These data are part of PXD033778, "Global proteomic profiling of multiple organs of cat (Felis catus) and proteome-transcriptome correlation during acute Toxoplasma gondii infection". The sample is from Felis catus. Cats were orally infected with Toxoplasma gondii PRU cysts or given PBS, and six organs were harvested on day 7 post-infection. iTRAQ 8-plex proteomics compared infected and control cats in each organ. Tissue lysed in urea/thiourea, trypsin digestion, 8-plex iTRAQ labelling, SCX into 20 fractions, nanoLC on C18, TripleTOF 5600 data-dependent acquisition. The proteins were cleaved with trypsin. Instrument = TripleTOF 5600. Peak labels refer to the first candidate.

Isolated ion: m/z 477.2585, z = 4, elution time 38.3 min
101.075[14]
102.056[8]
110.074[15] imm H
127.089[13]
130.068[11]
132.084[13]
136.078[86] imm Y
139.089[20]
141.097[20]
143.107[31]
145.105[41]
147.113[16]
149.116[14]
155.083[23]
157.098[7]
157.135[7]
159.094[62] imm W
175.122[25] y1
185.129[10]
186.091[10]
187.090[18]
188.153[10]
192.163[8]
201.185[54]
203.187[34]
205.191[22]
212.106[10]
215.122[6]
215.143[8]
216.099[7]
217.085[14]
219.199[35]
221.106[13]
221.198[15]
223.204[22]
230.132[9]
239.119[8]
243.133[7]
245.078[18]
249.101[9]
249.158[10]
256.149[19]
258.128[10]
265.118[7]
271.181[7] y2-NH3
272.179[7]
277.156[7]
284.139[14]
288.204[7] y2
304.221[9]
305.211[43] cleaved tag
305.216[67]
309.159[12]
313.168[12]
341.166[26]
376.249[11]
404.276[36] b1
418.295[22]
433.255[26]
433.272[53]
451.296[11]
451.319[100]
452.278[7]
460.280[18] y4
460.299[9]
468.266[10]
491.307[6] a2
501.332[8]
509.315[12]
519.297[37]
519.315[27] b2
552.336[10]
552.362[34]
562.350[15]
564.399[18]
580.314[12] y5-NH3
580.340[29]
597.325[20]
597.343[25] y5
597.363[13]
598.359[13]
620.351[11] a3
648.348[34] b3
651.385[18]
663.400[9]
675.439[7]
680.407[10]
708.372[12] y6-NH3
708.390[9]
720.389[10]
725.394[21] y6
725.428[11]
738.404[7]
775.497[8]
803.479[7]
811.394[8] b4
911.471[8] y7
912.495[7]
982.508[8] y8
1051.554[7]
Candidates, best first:
- [+304.2054]-VDEYLAWQHTALR (almost certain, 99%)
Modifications: an iTRAQ 8-plex tag on the N-terminus | Formula: C80[13C]7H132N23[15N]O24 | Calculated mass: 1905.0052 Da | Cleavages seen: 11 of 12 | Measured neutral mass: 1905.005 Da | Stretches of unproven order: T10-A11